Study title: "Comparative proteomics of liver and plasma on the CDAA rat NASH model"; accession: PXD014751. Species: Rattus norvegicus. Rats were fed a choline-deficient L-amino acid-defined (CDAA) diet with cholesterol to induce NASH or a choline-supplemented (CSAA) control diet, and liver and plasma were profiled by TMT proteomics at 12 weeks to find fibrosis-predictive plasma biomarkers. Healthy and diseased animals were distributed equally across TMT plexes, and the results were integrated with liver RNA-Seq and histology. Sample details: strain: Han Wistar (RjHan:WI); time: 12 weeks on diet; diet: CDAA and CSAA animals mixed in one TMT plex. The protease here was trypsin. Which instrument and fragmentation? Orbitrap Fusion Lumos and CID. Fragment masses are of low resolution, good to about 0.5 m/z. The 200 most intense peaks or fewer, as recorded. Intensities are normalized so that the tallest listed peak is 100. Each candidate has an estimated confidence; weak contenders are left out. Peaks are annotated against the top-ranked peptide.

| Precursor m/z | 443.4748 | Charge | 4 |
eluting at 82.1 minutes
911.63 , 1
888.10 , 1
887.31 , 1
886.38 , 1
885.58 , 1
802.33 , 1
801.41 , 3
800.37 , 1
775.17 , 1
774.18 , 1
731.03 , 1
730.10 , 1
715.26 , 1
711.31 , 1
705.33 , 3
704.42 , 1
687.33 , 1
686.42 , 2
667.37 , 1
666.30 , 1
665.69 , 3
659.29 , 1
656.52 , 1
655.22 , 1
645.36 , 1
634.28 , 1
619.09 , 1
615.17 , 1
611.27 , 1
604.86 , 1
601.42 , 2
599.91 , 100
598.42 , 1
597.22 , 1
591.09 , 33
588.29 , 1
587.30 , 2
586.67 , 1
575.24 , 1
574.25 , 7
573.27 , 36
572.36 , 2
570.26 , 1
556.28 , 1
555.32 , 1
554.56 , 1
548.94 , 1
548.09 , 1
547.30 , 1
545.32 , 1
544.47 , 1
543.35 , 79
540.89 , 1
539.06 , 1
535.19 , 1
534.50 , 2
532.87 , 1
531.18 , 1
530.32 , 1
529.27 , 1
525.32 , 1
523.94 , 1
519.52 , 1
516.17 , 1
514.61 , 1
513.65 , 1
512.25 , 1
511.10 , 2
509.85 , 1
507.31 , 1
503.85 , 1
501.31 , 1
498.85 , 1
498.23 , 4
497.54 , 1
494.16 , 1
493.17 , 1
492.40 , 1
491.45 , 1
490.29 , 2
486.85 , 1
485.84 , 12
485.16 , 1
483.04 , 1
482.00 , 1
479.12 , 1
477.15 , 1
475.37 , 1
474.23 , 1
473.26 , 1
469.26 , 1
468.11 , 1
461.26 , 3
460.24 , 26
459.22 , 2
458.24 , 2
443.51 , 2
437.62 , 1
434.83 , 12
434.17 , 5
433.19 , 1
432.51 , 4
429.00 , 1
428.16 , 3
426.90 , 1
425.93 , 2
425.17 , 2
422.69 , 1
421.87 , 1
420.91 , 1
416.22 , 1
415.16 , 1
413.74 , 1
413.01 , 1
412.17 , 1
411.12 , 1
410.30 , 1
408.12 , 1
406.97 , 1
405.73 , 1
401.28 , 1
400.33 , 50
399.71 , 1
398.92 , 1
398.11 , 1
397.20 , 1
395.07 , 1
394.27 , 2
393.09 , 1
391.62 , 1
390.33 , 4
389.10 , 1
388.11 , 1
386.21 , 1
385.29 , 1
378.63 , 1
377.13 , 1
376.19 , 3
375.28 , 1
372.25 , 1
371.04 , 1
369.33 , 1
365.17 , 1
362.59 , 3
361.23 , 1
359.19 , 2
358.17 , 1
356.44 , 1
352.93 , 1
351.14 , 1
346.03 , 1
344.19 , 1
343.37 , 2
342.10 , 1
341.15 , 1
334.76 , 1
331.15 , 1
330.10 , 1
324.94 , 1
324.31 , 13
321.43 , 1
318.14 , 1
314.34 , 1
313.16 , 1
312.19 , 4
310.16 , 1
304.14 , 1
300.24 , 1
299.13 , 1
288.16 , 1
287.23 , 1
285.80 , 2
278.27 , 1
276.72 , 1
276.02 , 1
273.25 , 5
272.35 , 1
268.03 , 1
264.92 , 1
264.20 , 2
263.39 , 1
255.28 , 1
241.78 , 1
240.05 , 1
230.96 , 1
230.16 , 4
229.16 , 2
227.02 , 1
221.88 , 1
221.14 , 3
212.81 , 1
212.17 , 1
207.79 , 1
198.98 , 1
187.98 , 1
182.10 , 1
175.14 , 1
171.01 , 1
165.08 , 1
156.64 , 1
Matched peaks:
y2 +HR	312.19
y3++ +E	221.14
y6++ +REE	428.16
y7++ +D	485.84
y7+++	324.31
y8++ +N[+0.9840]	543.35
y8+++	362.59
y9++ +L	599.91
y9+++	400.33
b2 +[+229.1629]-ET	460.24
b3 +I	573.27
b5 +LN[+0.9840]	801.41
b8++ +DRE	601.42
y9-H2O++ or y9-NH3++	591.09
b2 iso1	461.26
b3 iso1	574.25
b5 iso1	802.33
First choice: [+229.1629]-ETILN[+0.9840]DREEEHR (prob. 0.90)
Modified residues: a TMT 6/10/11-plex tag on the N-terminus and deamidation on N5
Theoretical neutral mass: 1769.8747 Da
Bond coverage: 8 of 11
Precursor neutral mass: 1769.870 Da
Order not shown by the fragments: E1-T2, R7-E8, H11-R12